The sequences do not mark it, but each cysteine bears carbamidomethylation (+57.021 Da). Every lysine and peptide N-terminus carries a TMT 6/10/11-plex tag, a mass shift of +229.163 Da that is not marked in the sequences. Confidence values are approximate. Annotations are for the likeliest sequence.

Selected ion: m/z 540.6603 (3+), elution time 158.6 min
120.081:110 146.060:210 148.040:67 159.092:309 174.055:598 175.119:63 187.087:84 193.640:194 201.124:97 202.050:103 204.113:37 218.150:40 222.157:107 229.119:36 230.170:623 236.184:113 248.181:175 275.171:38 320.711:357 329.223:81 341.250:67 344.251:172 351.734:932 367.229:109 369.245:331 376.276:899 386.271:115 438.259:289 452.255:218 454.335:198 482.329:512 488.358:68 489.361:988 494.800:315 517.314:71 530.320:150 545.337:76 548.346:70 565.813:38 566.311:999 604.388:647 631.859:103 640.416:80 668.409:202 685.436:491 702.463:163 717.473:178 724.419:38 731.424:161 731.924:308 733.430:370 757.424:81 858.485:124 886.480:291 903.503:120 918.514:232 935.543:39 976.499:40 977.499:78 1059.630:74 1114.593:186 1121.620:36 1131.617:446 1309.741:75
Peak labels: 376.276 [y1]; 489.361 [y2]; 604.388 [y3]; 717.473 [y4]; 935.543 [y5]; 1121.620 [y6]; 386.271 [b1]; 193.640 [b1++]; 685.436 [b3]; 903.503 [b4]; 452.255 [b4++]; 1131.617 [b6]; 566.311 [b6++]; 918.514 [y5-NH3]; 482.329 [b2-NH3]; 668.409 [b3-NH3]; 886.480 [b4-NH3]; 1114.593 [b6-NH3]; 201.124 [int. LD-CO]; 229.119 [int. LD]; 159.092 [W immonium]; 230.170 [whole tag]
Putative peptide: RLWW(+31.99)LDLK (highly likely)
Formula: C72[13C]8H124N16[15N]2O17
Calculated mass: 1618.9601 Da
Precursor mass error: -0.6 ppm
Explained intensity: 54%
Observed mass: 1618.959 Da
Order taken from the database: none

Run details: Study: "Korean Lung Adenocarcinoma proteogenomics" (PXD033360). The origin of the sample is Homo sapiens. Sample conditions: material: lung tissue; clinical group: never-smoker lung adenocarcinoma without EGFR or ALK alteration; extract: tryptic peptides, high-pH reversed-phase fraction, global proteome; fraction: 10. The proteins were cleaved with trypsin. MS2 spectra: HCD, acquired on Q Exactive.